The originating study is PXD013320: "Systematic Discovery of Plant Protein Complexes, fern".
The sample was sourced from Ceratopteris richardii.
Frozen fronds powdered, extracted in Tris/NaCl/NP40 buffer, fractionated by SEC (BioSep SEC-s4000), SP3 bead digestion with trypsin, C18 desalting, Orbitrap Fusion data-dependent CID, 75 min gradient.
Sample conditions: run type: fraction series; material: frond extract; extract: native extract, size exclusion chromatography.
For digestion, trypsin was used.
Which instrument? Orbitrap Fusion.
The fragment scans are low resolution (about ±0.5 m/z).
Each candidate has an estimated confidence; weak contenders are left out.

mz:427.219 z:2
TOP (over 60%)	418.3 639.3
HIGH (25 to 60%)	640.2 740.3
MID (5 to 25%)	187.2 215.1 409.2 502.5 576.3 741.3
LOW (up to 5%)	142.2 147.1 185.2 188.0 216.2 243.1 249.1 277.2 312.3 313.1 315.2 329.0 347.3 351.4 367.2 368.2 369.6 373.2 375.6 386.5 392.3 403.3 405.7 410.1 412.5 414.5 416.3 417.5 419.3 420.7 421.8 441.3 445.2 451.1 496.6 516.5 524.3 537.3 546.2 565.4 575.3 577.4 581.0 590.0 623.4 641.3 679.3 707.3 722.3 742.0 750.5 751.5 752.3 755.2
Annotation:
m/z 409.2: y3
m/z 524.3: y4
m/z 639.3: y5
m/z 740.3: y6
m/z 215.1: b2
m/z 445.2: b4
m/z 187.2: a2
m/z 418.3: parent-H2O(2+)
m/z 410.1: y3 13C
m/z 640.2: y5 13C
m/z 741.3: y6 13C
Potential peptides:
1. ITDDYVK 0.99
Elemental formula: C38H60N8O14
Share of listed intensity explained: 72%
Protein: Ribosome-recycling factor, chloroplastic (KP509_25G011000, A0A8T2RQG5)
Species: Ceratopteris richardii